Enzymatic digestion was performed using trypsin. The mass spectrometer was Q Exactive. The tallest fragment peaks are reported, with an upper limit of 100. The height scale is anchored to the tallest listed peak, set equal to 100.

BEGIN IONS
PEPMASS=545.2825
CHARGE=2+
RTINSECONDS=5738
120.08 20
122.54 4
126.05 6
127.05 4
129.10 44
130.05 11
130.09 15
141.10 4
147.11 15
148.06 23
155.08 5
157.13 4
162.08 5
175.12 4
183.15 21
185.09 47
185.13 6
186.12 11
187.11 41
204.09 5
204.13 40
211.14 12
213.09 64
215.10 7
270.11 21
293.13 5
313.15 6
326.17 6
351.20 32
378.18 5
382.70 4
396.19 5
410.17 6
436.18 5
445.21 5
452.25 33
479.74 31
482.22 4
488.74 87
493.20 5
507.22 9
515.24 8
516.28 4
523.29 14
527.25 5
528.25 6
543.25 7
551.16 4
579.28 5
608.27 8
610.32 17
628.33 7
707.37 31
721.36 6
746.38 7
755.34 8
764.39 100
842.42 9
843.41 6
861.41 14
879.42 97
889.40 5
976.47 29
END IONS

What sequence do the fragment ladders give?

Charge 2+ and m/z 545.2825 put the neutral mass of the precursor at 1088.550 Da.

From the C-terminus, the y series, with water plus one proton (19.018) as its origin:
y1 147.11: +128.09 = K
y2 204.13: +57.02 = G
y3 351.20: +147.07 = F
y4 452.25: +101.05 = T
y5 523.29: +71.04 = A
y6 610.32: +87.03 = S
y7 707.37: +97.05 = P
y8 764.39: +57.02 = G
y9 879.42: +115.03 = D
y10 976.47: +97.05 = P
Interval from the last y ion to the full peptide (MH+): 113.09 = L/I

b ions: N-terminus first, starting mass one proton (1.007):
b2 211.14: +210.13 = perhaps L/I + P (order unknown)
b3 326.17: +115.03 = D

Peptide: IPDGPSATFGK | calculated mass: 1088.550 Da. The ladders do not distinguish L from I.

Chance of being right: 99%
Explained peaks: 120.08 -> F immonium; 129.10 -> y1-H2O; 130.09 -> y1-NH3; 147.11 -> y1; 155.08 -> internal GP; 183.15 -> a2; 185.09 -> internal PS; 186.12 -> y2-H2O; 187.11 -> y2-NH3; 204.13 -> y2; 211.14 -> b2; 213.09 -> internal PD; 270.11 -> internal PDG; 313.15 -> internal GPSA; 326.17 -> b3; 351.20 -> y3; 382.70 -> y8++; 452.25 -> y4; 479.74 -> y10-H2O++; 488.74 -> y10++; 523.29 -> y5; 610.32 -> y6; 707.37 -> y7; 746.38 -> y8-H2O; 764.39 -> y8; 861.41 -> y9-H2O; 879.42 -> y9; 976.47 -> y10